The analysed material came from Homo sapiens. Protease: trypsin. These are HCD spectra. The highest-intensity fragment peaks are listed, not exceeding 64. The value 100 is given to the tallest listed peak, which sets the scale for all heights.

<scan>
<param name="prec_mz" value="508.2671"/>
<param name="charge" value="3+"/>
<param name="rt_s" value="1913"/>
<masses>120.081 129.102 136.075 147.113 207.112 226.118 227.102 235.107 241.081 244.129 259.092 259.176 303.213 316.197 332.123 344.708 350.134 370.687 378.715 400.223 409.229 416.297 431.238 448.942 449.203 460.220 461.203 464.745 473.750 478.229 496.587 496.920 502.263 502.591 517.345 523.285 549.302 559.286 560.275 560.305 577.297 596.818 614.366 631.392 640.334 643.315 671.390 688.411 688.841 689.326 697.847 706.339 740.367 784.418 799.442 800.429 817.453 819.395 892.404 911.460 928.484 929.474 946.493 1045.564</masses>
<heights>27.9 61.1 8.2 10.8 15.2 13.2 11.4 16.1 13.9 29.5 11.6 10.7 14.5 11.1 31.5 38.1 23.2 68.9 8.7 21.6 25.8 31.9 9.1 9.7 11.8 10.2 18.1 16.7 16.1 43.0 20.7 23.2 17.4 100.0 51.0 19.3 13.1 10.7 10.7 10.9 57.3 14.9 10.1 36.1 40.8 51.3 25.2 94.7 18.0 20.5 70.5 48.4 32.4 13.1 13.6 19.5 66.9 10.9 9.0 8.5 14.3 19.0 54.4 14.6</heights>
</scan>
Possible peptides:
1. KDSFVEEGNTLRK	0.99
Modified residues: none
Calculated mass: 1521.7787 Da
Backbone bonds with an ion: 12 of 12
Protein's organism: Homo sapiens
Marked peaks:
120.081 imm(F)
129.102 y1-H2O
147.113 y1
207.112 int(SF-CO)
226.118 b2-H2O
227.102 b2-NH3
235.107 int(SF)
241.081 int(EE-H2O)
244.129 b2
259.092 int(EE)
259.176 y4++
303.213 y2
316.197 y5++
332.123 int(DSF-H2O)
344.708 y6++
350.134 int(DSF)
400.223 y7-H2O++
409.229 y7++
416.297 y3
449.203 int(DSFV)
460.220 b4-H2O
461.203 b4-NH3
464.745 y8-H2O++
473.750 y8++
478.229 b4
502.263 parent-H2O+++
502.591 parent-NH3+++
517.345 y4
523.285 y9++
549.302 a5
559.286 b5-H2O
560.275 b5-NH3
577.297 b5
596.818 y10++
614.366 y5-NH3
631.392 y5
640.334 y11++
688.411 y6
688.841 b12++
697.847 y12++
706.339 b6
799.442 y7-H2O
800.429 y7-NH3
817.453 y7
892.404 b8
928.484 y8-H2O
929.474 y8-NH3
946.493 y8
1045.564 y9